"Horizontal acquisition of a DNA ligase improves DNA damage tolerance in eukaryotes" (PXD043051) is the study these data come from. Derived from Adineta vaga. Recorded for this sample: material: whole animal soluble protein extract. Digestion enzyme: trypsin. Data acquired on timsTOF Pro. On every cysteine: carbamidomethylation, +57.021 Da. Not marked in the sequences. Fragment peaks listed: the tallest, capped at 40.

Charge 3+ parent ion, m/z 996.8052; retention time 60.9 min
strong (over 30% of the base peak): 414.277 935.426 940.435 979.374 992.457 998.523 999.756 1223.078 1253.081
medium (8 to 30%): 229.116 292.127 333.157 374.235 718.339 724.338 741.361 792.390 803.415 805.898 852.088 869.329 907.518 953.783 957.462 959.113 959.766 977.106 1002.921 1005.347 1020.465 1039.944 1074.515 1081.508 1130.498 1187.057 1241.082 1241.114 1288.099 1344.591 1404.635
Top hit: LAGENMTGAHKPYWHQSMFWSDLGPK
Confidence: 0.60
Other contenders: another sequence or form 0.40
Neutral mass: 2987.394 Da
Peak labels: 414.277 is y_4+, 935.426 is y_24+++, 959.113 is y_25+++, 1020.465 is b_18++, 1187.057 is b_20++, 1344.591 is b_23++